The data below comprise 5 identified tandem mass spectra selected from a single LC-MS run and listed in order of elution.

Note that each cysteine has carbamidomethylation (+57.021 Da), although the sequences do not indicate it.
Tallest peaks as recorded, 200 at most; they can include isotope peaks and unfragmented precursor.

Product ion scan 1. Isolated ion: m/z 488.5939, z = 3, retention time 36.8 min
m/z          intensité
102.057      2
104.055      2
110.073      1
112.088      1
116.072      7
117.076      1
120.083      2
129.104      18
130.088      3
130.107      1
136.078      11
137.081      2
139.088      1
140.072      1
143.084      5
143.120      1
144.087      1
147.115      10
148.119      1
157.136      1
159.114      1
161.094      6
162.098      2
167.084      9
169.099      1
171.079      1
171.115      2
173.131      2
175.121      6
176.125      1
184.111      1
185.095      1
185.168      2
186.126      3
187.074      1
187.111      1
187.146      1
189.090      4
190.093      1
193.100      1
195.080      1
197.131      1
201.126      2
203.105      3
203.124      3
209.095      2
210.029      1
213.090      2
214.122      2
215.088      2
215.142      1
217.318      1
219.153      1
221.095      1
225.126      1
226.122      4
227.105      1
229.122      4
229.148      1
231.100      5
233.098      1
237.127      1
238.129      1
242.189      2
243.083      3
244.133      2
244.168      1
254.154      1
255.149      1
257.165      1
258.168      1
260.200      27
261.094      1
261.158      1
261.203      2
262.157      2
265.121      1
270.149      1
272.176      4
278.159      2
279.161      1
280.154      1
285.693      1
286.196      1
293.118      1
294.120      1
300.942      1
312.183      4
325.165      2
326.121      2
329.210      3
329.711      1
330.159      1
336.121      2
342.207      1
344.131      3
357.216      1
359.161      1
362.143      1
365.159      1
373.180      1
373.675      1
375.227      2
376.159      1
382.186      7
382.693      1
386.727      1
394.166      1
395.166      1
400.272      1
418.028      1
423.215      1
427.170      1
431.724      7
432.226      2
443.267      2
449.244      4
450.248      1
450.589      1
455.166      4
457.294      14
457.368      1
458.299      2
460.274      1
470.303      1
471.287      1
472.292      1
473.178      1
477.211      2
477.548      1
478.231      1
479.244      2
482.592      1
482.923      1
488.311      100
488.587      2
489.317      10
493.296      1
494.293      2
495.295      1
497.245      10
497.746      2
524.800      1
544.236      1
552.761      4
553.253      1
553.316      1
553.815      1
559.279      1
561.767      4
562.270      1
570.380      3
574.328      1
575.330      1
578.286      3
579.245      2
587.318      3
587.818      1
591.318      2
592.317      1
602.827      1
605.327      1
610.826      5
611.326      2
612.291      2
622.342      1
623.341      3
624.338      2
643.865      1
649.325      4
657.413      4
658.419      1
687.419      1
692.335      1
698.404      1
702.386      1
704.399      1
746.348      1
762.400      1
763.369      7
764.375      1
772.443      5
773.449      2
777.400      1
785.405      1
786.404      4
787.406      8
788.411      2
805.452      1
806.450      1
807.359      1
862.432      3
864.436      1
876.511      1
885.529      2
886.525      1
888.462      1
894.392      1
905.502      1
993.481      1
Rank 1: DKN[+0.9840]GYLDSLGKPR, near certain, 99%
Interpreted peaks: 175.121 y1 | 272.176 y2 | 400.272 y3 | 457.294 y4 | 229.148 y4++ | 570.380 y5 | 285.693 y5++ | 657.413 y6 | 329.210 y6++ | 772.443 y7 | 386.727 y7++ | 885.529 y8 | 443.267 y8++ | 524.800 y9++ | 553.316 y10++ | 610.826 y11++ | 244.133 b2 | 359.161 b3 | 579.245 b5 | 692.335 b6 | 807.359 b7 | 894.392 b8 | 255.149 y2-NH3 | 226.122 b2-H2O | 227.105 b2-NH3 | 171.079 b3-H2O++ | 482.592 precursor-H2O+++ | 336.121 int. N[+0.9840]GY | 112.088 Imm-R-NH3 | 136.078 Imm-Y | 137.081 Imm-Y iso1 | 176.125 y1 iso1 | 286.196 y5++ iso1 | 329.711 y6++ iso1 | 458.299 y4 iso1 | 482.923 precursor-H2O+++ iso1 | 553.815 y10++ iso1 | 611.326 y11++ iso1 | 658.419 y6 iso1 | 773.449 y7 iso1 | 886.525 y8 iso1

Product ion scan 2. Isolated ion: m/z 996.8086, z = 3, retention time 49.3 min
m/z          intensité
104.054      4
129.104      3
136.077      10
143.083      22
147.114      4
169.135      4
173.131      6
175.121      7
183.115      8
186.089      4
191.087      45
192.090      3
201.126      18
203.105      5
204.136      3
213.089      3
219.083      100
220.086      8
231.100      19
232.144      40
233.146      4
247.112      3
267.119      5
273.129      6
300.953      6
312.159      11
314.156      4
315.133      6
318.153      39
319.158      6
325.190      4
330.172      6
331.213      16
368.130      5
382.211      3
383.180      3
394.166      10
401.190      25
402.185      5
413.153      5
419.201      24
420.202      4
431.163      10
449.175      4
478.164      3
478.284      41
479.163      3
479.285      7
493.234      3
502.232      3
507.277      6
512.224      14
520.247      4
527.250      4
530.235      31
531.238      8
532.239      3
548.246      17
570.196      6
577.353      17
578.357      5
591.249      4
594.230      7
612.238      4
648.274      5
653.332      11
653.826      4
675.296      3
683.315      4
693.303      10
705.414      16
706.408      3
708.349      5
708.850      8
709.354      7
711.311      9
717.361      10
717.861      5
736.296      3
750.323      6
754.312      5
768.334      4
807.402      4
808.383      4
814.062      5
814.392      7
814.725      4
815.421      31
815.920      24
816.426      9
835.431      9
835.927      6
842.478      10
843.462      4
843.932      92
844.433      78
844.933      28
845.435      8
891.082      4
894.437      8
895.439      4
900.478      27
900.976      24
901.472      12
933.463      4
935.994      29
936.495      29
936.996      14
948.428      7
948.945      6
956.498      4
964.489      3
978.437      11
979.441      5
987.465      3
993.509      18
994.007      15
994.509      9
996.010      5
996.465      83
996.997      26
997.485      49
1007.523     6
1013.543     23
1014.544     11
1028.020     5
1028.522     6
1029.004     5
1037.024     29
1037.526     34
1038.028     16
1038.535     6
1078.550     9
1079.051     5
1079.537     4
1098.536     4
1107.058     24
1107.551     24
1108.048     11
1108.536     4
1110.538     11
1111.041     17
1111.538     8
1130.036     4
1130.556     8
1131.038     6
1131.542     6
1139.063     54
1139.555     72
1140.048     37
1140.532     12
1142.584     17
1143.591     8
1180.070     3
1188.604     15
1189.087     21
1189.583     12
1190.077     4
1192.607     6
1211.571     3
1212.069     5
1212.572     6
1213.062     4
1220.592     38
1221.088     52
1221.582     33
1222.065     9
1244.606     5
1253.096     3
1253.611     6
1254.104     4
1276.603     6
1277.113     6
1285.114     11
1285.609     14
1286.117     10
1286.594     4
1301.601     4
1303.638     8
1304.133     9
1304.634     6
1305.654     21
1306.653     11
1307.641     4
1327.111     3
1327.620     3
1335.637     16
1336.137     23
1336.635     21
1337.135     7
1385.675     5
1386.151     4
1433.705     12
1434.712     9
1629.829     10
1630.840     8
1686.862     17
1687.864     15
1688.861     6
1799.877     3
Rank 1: SMVTEYGM[+15.9949]SDALGPVQYEGNHQVFVGR via the M+1 peak, near certain, 99%
Source protein: ATP-dependent zinc metalloprotease FtsH (ftsH, A0AAW9K6C1)
Interpreted peaks: 175.121 y1 | 232.144 y2 | 331.213 y3 | 478.284 y4 | 577.353 y5 | 705.414 y6 | 842.478 y7 | 1013.543 y9 | 507.277 y9++ | 1142.584 y10 | 1305.654 y11 | 653.332 y11++ | 1433.705 y12 | 717.361 y12++ | 1629.829 y14 | 815.421 y14++ | 1686.862 y15 | 843.932 y15++ | 900.478 y16++ | 935.994 y17++ | 993.509 y18++ | 1037.024 y19++ | 1110.538 y20++ | 1139.063 y21++ | 1220.592 y22++ | 1285.114 y23++ | 1335.637 y24++ | 219.083 b2 | 318.153 b3 | 419.201 b4 | 548.246 b5 | 711.311 b6 | 768.334 b7 | 708.349 y12-H2O++ | 708.850 y12-NH3++ | 1028.020 y19-H2O++ | 1078.550 y20-CH4SO++ | 1107.058 y21-CH4SO++ | 1211.571 y22-H2O++ | 1276.603 y23-NH3++ | 1303.638 y24-CH4SO++ | 1327.111 y24-NH3++ | 401.190 b4-H2O | 530.235 b5-H2O | 693.303 b6-H2O | 750.323 b7-H2O | 191.087 a2 | 683.315 a6 | 173.131 int. VT-CO | 183.115 int. VT-H2O | 201.126 int. VT | 203.105 int. TE-CO | 213.089 int. TE-H2O | 231.100 int. TE | 312.159 int. VTE-H2O | 325.190 int. PVQ | 330.172 int. VTE | 368.130 int. YGM[+15.9949] | 382.211 int. GPVQ | 394.166 int. TEY | 493.234 int. VTEY | 520.247 int. VQYE | 104.054 Imm-M | 136.077 Imm-Y | 192.090 a2 iso1 | 220.086 b2 iso1 | 233.146 y2 iso1 | 319.158 b3 iso1 | 420.202 b4 iso1 | 479.285 y4 iso1 | 531.238 b5-H2O iso1 | 532.239 b5-H2O iso2 | 578.357 y5 iso1 | 709.354 y12-NH3++ iso1 | 717.861 y12++ iso1 | 815.920 y14++ iso1 | 816.426 y14++ iso2 | 844.433 y15++ iso1 | 844.933 y15++ iso2 | 845.435 y15++ iso3 | 900.976 y16++ iso1 | 901.472 y16++ iso2 | 936.495 y17++ iso1 | 936.996 y17++ iso2 | 994.007 y18++ iso1 | 994.509 y18++ iso2 | 1014.544 y9 iso1 | 1028.522 y19-H2O++ iso1 | 1037.526 y19++ iso1 | 1038.028 y19++ iso2 | 1038.535 y19++ iso3 | 1079.051 y20-CH4SO++ iso1 | 1107.551 y21-CH4SO++ iso1 | 1108.048 y21-CH4SO++ iso2 | 1111.041 y20++ iso1 | 1111.538 y20++ iso2 | 1139.555 y21++ iso1 | 1140.048 y21++ iso2 | 1143.591 y10 iso1 | 1212.069 y22-H2O++ iso1 | 1212.572 y22-H2O++ iso2 | 1221.088 y22++ iso1 | 1221.582 y22++ iso2 | 1277.113 y23-NH3++ iso1 | 1285.609 y23++ iso1 | 1286.117 y23++ iso2 | 1304.133 y24-CH4SO++ iso1 | 1304.634 y24-CH4SO++ iso2 | 1306.653 y11 iso1 | 1327.620 y24-NH3++ iso1 | 1336.137 y24++ iso1 | 1336.635 y24++ iso2 | 1337.135 y24++ iso3 | 1434.712 y12 iso1 | 1630.840 y14 iso1 | 1687.864 y15 iso1 | 1688.861 y15 iso2

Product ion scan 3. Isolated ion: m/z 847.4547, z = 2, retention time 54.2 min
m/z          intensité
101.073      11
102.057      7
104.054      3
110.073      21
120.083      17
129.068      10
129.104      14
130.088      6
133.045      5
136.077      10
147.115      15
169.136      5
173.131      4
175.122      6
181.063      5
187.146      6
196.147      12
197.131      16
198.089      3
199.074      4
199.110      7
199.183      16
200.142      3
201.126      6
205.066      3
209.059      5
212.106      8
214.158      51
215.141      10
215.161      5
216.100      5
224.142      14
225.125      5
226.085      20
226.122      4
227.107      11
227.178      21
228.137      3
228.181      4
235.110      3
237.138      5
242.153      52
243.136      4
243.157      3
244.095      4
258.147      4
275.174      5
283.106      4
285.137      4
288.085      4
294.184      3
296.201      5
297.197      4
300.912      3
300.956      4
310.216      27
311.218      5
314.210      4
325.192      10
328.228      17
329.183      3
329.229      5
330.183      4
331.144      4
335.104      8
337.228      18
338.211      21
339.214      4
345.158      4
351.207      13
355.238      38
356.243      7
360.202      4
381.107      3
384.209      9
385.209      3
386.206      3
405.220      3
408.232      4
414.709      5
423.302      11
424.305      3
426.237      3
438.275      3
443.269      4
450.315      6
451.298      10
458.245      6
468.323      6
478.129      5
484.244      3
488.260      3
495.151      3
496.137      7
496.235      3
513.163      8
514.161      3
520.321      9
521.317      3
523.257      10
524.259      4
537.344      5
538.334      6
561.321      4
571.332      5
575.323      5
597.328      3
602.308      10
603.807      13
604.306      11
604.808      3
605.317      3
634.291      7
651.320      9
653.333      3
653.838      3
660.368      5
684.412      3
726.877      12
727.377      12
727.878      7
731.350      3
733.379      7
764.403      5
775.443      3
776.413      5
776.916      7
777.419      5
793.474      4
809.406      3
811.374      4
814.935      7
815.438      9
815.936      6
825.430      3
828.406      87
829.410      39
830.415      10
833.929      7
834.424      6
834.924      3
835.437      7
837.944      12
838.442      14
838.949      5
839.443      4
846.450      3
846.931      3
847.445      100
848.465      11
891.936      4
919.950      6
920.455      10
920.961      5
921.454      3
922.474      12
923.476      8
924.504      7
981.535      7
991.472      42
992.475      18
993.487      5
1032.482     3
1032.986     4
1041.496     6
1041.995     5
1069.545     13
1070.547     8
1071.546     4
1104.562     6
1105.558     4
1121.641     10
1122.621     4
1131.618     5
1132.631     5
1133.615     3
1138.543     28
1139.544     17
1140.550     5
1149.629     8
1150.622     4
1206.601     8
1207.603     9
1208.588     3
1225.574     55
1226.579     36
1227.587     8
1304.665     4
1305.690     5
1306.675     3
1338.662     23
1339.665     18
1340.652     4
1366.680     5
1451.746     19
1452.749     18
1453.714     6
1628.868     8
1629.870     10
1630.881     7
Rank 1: QILLSFYPENQNAR via the M+1 peak, near certain, 99%
Source protein: GNAT family N-acetyltransferase (RAK27_05695, A0AAW9JRJ6)
Interpreted peaks: 175.122 y1 | 360.202 y3 | 488.260 y4 | 602.308 y5 | 731.350 y6 | 828.406 y7 | 414.709 y7++ | 991.472 y8 | 496.235 y8++ | 1138.543 y9 | 1225.574 y10 | 1338.662 y11 | 1451.746 y12 | 242.153 b2 | 355.238 b3 | 468.323 b4 | 811.374 y7-NH3 | 224.142 b2-H2O | 225.125 b2-NH3 | 337.228 b3-H2O | 338.211 b3-NH3 | 450.315 b4-H2O | 451.298 b4-NH3 | 537.344 b5-H2O | 538.334 b5-NH3 | 684.412 b6-H2O | 101.073 a1 | 214.158 a2 | 837.944 precursor-H2O++ | 838.442 precursor-NH3++ | 173.131 int. LS-CO | 199.110 int. PE-CO | 199.183 int. IL-CO | 201.126 int. LS | 216.100 int. EN-CO | 226.085 int. EN-H2O | 227.107 int. PE | 227.178 int. IL | 235.110 int. SF | 244.095 int. EN | 296.201 int. LLS-H2O | 314.210 int. LLS | 102.057 Imm-E | 120.083 Imm-F | 136.077 Imm-Y | 215.161 a2 iso1 | 228.181 int. IL iso1 | 243.157 b2 iso1 | 339.214 b3-NH3 iso1 | 356.243 b3 iso1 | 829.410 y7 iso1 | 830.415 y7 iso2 | 838.949 precursor-NH3++ iso1 | 992.475 y8 iso1 | 993.487 y8 iso2 | 1139.544 y9 iso1 | 1140.550 y9 iso2 | 1226.579 y10 iso1 | 1227.587 y10 iso2 | 1339.665 y11 iso1 | 1452.749 y12 iso1

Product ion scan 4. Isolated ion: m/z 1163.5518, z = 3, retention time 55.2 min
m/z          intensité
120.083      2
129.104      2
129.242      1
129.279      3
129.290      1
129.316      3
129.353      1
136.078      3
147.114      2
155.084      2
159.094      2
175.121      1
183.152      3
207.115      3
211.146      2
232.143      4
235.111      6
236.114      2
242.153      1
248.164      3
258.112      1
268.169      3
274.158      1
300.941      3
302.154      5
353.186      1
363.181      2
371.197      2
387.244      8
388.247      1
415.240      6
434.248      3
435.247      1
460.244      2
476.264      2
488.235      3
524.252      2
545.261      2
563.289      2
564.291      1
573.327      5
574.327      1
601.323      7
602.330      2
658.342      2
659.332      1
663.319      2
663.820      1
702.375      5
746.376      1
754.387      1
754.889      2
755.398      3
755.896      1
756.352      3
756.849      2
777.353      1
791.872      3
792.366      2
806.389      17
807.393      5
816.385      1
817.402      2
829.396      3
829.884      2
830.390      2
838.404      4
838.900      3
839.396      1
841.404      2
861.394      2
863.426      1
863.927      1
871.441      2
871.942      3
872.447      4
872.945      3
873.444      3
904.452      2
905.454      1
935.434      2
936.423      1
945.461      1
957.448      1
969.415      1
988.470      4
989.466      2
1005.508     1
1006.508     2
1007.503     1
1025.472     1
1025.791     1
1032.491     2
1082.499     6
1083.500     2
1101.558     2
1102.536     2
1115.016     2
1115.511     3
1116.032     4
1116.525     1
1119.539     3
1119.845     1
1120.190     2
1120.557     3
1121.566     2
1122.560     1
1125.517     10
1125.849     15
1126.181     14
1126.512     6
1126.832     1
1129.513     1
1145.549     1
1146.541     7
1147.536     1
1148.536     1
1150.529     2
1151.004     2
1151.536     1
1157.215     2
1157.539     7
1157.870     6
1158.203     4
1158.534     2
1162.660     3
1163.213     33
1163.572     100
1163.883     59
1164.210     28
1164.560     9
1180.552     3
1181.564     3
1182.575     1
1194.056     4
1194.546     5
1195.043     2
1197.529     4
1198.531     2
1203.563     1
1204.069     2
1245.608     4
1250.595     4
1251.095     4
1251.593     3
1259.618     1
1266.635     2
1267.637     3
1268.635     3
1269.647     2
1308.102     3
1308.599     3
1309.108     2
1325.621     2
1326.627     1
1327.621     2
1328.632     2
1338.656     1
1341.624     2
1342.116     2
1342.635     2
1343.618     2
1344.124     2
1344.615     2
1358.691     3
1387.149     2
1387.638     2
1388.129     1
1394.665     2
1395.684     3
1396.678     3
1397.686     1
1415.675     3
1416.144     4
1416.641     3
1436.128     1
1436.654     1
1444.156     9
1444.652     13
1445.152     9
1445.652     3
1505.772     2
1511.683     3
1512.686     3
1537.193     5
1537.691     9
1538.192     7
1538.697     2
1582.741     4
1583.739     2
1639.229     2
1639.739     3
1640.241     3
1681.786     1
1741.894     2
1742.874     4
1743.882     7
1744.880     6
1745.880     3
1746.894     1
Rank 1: LPGFWGGSADLSASNNTMVAGEKDFEPGQYEGR via the M+1 peak, near certain, 99%
Source protein: Transketolase (tkt, A0AAW9JZU0)
Interpreted peaks: 175.121 y1 | 232.143 y2 | 524.252 y4 | 806.389 y7 | 935.434 y8 | 1082.499 y9 | 1197.529 y10 | 1325.621 y11 | 663.319 y11++ | 1511.683 y13 | 756.352 y13++ | 1582.741 y14 | 791.872 y14++ | 1681.786 y15 | 841.404 y15++ | 957.448 y17++ | 1115.016 y20++ | 1150.529 y21++ | 1194.056 y22++ | 1250.595 y23++ | 1308.102 y24++ | 1343.618 y25++ | 1387.149 y26++ | 1444.156 y28++ | 1537.193 y29++ | 1639.229 y31++ | 1125.517 y32+++ | 211.146 b2 | 268.169 b3 | 415.240 b4 | 601.323 b5 | 658.342 b6 | 988.470 b10 | 1101.558 b11 | 1259.618 b13 | 1203.563 b24++ | 1341.624 b26++ | 1436.654 y12-H2O | 1328.632 b14-H2O | 183.152 a2 | 387.244 a4 | 573.327 a5 | 1157.215 precursor-H2O+++ | 1157.539 precursor-NH3+++ | 1163.213 precursor+++ | 155.084 int. PG | 258.112 int. AGE | 302.154 int. PGF | 488.235 int. PGFW | 120.083 Imm-F | 136.078 Imm-Y | 159.094 Imm-W | 388.247 a4 iso1 | 574.327 a5 iso1 | 602.330 b5 iso1 | 663.820 y11++ iso1 | 756.849 y13++ iso1 | 807.393 y7 iso1 | 989.466 b10 iso1 | 1083.500 y9 iso1 | 1115.511 y20++ iso1 | 1125.849 y32+++ iso1 | 1126.181 y32+++ iso2 | 1126.512 y32+++ iso3 | 1157.870 precursor-NH3+++ iso1 | 1158.203 precursor-NH3+++ iso2 | 1158.534 precursor-NH3+++ iso3 | 1198.531 y10 iso1 | 1204.069 b24++ iso1 | 1251.095 y23++ iso1 | 1251.593 y23++ iso2 | 1308.599 y24++ iso1 | 1309.108 y24++ iso2 | 1326.627 y11 iso1 | 1342.116 b26++ iso1 | 1344.124 y25++ iso1 | 1344.615 y25++ iso2 | 1444.652 y28++ iso1 | 1445.152 y28++ iso2 | 1445.652 y28++ iso3 | 1512.686 y13 iso1 | 1537.691 y29++ iso1 | 1538.192 y29++ iso2 | 1538.697 y29++ iso3 | 1583.739 y14 iso1 | 1639.739 y31++ iso1 | 1640.241 y31++ iso2

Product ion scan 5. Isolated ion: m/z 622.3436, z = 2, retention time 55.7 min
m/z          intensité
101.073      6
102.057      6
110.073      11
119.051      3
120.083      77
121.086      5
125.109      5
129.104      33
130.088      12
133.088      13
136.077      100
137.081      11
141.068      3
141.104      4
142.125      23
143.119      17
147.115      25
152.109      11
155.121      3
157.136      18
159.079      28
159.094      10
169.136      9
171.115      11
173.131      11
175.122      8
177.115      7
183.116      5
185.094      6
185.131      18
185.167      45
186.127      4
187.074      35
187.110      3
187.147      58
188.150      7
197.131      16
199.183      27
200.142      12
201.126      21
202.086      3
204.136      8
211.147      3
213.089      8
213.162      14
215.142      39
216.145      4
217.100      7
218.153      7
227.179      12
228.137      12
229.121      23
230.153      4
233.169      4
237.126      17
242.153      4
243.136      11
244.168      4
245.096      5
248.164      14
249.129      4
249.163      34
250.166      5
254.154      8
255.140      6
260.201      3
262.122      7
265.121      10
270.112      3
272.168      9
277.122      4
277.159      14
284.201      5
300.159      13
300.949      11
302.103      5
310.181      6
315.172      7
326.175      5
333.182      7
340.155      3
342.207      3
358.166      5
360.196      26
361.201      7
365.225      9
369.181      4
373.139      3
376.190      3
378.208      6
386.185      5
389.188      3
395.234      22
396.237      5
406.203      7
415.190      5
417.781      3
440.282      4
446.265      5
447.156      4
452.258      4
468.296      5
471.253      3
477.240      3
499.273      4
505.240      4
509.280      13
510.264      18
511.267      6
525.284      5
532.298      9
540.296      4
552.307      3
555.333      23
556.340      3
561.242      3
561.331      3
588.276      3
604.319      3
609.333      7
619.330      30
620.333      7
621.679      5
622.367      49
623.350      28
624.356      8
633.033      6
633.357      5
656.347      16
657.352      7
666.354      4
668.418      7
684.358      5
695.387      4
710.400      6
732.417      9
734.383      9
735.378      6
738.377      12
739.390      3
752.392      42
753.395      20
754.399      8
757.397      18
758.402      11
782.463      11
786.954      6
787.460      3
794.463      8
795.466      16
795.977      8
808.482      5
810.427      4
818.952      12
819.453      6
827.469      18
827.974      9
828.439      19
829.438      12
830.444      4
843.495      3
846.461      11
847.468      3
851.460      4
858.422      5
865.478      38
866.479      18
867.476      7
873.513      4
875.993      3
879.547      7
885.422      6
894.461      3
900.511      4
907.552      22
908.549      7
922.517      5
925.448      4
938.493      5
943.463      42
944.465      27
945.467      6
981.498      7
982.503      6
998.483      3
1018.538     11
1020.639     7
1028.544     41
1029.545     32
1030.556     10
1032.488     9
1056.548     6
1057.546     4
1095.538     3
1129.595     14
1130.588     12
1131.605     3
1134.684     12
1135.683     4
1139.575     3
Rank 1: LTYLELDFTK via the M+1 peak, near certain, 99%
Source protein: Septation ring formation regulator EzrA (ezrA, A0AAW9JUH8)
Interpreted peaks: 147.115 y1 | 248.164 y2 | 395.234 y3 | 510.264 y4 | 752.392 y6 | 865.478 y7 | 1028.544 y8 | 1129.595 y9 | 215.142 b2 | 378.208 b3 | 129.104 y1-H2O | 130.088 y1-NH3 | 230.153 y2-H2O | 734.383 y6-H2O | 197.131 b2-H2O | 360.196 b3-H2O | 187.147 a2 | 340.155 int. ELD-H2O | 358.166 int. ELD | 376.190 int. LDF | 406.203 int. YLE | 471.253 int. LELD | 477.240 int. LDFT | 102.057 Imm-E | 120.083 Imm-F | 136.077 Imm-Y | 121.086 Imm-F iso1 | 137.081 Imm-Y iso1 | 188.150 a2 iso1 | 216.145 b2 iso1 | 361.201 b3-H2O iso1 | 396.237 y3 iso1 | 511.267 y4 iso1 | 753.395 y6 iso1 | 754.399 y6 iso2 | 866.479 y7 iso1 | 867.476 y7 iso2 | 1029.545 y8 iso1 | 1030.556 y8 iso2

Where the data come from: Recorded for this sample: material: bacterial cells; medium: meat simulation medium; time: exponential growth phase. The digest was prepared with trypsin. Mass spectrometer: Q Exactive HF-X. Fragmentation method: HCD.